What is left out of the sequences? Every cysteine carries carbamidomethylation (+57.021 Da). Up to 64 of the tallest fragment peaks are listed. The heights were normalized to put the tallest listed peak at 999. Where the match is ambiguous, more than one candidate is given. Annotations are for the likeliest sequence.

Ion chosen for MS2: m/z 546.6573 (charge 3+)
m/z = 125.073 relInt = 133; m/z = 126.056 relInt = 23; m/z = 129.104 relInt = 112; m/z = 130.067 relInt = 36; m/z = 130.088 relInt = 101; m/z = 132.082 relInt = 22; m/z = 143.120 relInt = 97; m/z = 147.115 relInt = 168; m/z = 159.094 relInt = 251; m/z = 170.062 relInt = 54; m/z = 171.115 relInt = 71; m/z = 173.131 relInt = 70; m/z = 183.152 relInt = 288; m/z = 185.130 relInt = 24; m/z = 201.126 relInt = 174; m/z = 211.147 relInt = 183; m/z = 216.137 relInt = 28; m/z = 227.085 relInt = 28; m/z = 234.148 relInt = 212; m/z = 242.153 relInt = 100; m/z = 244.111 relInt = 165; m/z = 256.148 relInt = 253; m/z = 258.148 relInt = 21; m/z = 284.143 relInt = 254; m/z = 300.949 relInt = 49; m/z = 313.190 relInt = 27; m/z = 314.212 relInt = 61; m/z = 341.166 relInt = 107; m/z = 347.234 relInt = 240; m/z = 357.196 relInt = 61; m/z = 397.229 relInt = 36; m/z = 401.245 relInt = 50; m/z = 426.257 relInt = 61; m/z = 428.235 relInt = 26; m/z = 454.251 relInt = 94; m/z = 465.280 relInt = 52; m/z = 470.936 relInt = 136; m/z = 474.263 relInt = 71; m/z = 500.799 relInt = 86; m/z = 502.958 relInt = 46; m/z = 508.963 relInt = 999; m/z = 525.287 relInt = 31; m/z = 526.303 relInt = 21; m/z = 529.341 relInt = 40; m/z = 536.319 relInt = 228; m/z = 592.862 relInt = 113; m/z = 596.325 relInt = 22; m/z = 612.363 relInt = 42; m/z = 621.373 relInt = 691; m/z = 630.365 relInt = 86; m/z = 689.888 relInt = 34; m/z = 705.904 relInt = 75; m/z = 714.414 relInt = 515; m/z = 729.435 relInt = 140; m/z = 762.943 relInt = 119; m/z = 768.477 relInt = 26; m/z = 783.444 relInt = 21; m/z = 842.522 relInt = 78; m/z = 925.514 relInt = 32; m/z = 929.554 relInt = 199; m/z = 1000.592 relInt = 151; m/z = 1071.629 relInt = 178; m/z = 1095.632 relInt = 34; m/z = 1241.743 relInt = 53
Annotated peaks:
129.104 y1-H2O
130.088 y1-NH3
143.120 internal-GI-CO
147.115 y1
159.094 immonium W
171.115 internal-GI
173.131 internal-SL-CO
183.152 a2
185.130 internal-IA
201.126 internal-SL
211.147 b2
242.153 internal-GIA
244.111 internal-WG
256.148 internal-PW-CO
258.148 y2-H2O
284.143 internal-PW
313.190 internal-GIAA
341.166 internal-PWG
357.196 internal-WGI
397.229 b3
426.257 a4
428.235 internal-WGIA
454.251 b4
465.280 y8 2+
474.263 y4
500.799 y9 2+
508.963 y14 3+
525.287 internal-PWGIA
536.319 y10 2+
592.862 y11 2+
596.325 internal-PWGIAA
612.363 y12-H2O 2+
621.373 y12 2+
630.365 y5
705.904 y13-NH3 2+
714.414 y13 2+
729.435 y6
762.943 y14 2+
842.522 y7
929.554 y8
1000.592 y9
1071.629 y10
1241.743 y12
Ranked matches:
* LPWGIAASLVRPTEK: 0.99
Modified residues: none; Theoretical neutral mass: 1636.9301 Da; Precursor error: +12.2 ppm; Share of listed intensity explained: 83%; Bonds covered: 12 of 14; Observed mass: 1636.950 Da; Peptide ends: one end was not made by the enzyme

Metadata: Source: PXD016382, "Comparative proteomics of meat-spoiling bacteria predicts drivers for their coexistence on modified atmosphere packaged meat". The digestion used trypsin. Mass spectrometer: Q Exactive HF-X. Fragmentation method: HCD.